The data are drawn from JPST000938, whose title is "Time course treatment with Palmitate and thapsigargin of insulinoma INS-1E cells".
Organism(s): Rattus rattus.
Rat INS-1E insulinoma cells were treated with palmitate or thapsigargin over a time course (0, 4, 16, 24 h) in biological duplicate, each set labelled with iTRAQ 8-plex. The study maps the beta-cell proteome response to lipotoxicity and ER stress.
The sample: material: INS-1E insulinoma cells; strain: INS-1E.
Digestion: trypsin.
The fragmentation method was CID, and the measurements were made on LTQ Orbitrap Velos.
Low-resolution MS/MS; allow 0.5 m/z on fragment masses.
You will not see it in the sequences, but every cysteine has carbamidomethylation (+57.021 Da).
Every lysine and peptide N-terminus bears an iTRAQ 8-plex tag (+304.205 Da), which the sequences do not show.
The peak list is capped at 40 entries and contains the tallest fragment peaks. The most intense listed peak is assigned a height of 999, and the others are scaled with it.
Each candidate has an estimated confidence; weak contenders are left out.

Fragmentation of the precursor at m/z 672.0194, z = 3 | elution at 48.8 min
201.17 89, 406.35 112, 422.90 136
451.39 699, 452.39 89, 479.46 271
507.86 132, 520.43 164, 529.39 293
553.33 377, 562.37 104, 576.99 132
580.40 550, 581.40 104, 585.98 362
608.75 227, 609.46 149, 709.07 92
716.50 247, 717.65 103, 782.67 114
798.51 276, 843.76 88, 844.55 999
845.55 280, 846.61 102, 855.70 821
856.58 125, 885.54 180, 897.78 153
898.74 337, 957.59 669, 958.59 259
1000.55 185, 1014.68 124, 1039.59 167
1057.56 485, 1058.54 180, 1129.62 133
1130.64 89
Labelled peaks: 451.39 = y1, 580.40 = y2, 798.51 = y3, 885.54 = y4, 1000.55 = y5, 1057.56 = y6, 529.39 = y6++, 585.98 = y7++, 406.35 = b1, 553.33 = b2, 716.50 = b3, 844.55 = b4, 422.90 = b4++, 957.59 = b5, 479.46 = b5++, 1014.68 = b6, 507.86 = b6++, 1129.62 = b7, 608.75 = b8++, 782.67 = b10++, 562.37 = y2-H2O, 1039.59 = y6-H2O, 520.43 = y6-H2O++, 576.99 = y7-H2O++, 709.07 = b9-H2O++, 452.39 = y1 isotope, 581.40 = y2 isotope, 717.65 = b3 isotope, 845.55 = b4 isotope, 958.59 = b5 isotope, 1058.54 = y6 isotope, 1130.64 = b7 isotope
Sequence: TFYQIGDSW(+31.99)EK (strong)
Precursor mass error: +2.9 ppm
Bond coverage: 10 of 10
Observed mass: 2013.036 Da